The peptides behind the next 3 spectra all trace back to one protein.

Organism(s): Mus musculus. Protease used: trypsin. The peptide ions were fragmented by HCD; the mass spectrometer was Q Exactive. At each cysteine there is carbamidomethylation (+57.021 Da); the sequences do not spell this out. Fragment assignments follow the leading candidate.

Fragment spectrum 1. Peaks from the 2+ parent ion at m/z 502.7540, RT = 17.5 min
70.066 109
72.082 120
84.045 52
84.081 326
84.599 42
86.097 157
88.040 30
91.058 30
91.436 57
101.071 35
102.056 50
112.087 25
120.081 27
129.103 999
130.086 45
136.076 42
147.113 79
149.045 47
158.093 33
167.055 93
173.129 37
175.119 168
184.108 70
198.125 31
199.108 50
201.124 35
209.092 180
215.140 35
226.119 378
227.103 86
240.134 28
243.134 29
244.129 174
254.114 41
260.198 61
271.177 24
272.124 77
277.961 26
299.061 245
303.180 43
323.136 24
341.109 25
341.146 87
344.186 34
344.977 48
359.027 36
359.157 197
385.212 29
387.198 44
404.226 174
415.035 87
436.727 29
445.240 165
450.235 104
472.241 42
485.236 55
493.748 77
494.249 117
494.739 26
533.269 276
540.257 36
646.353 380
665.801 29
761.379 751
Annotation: 175.119 y1, 303.180 y2, 404.226 y3, 533.269 y4, 646.353 y5, 761.379 y6, 445.240 y7++, 244.129 b2, 359.157 b3, 472.241 b4, 158.093 y1-NH3, 387.198 y3-NH3, 436.727 y7-NH3++, 226.119 b2-H2O, 227.103 b2-NH3, 341.146 b3-H2O, 88.040 a1, 493.748 precursor-H2O++, 215.140 int(LE-CO), 243.134 int(LE), 84.045 imm E-H2O, 84.081 imm K-NH3, 86.097 imm L/I, 101.071 imm Q, 102.056 imm E, 112.087 imm R-NH3
Leading candidate: DKDLETQR [high, 99%]

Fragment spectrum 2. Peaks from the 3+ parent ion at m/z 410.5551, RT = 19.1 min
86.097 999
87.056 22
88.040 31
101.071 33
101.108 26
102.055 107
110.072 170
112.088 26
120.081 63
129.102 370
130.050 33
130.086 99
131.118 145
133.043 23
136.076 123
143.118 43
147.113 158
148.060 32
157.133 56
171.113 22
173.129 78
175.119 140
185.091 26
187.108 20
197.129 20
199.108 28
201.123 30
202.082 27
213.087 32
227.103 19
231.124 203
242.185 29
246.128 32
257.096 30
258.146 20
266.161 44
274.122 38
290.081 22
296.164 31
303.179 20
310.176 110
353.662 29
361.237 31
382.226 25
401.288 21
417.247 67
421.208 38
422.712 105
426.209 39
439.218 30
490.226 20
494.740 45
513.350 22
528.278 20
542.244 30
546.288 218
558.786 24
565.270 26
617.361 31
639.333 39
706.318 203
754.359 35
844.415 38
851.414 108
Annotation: 147.113 y1, 310.176 y2, 439.218 y3, 639.333 y5, 754.359 y6, 851.414 y7, 426.209 y7++, 494.740 y8++, 558.786 y9++, 242.185 b2, 296.164 b5++, 129.102 y1-H2O, 130.086 y1-NH3, 421.208 y3-H2O, 361.237 b3-H2O, 173.129 int(SI-CO), 185.091 int(PN(+0.98)-CO), 201.123 int(SI), 213.087 int(PN(+0.98)), 266.161 int(KH), 542.244 int(PN(+0.98)SIE), 86.097 imm L/I, 101.108 imm K, 102.055 imm E, 110.072 imm H, 136.076 imm Y
Leading candidate: IKHPN(+0.98)SIEYK [high, 99%]

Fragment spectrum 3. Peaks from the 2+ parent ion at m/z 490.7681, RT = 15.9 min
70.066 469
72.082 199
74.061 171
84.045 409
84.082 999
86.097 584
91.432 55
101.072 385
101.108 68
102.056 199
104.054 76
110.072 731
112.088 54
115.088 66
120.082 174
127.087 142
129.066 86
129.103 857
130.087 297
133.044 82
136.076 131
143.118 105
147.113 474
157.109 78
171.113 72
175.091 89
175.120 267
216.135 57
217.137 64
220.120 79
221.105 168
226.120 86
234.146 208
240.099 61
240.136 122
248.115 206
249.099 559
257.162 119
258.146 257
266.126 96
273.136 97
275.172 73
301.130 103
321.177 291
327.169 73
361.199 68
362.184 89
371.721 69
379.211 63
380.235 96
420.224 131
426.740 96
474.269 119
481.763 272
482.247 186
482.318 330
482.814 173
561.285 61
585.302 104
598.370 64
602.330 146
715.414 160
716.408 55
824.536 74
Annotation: 147.113 y1, 275.172 y2, 474.269 y4, 602.330 y5, 715.414 y6, 426.740 y7++, 266.126 b2, 379.211 b3, 129.103 y1-H2O, 130.087 y1-NH3, 257.162 y2-H2O, 258.146 y2-NH3, 585.302 y5-NH3, 248.115 b2-H2O, 249.099 b2-NH3, 361.199 b3-H2O, 362.184 b3-NH3, 561.285 b5-NH3, 101.072 a1, 481.763 precursor-H2O++, 84.045 imm Q-NH3, 84.082 imm K-NH3, 86.097 imm L/I, 101.108 imm K, 110.072 imm H
Leading candidate: QHIQAQQK [high, 99%]

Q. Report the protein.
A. Serine/threonine-protein kinase TAO1 (Taok1, Q5F2E8).

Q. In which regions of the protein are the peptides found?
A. IKHPNSIEYK (83-92), DKDLETQR (497-504), QHIQAQQK (538-545).

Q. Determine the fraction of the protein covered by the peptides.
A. 3% of the sequence (26 out of 1001 residues).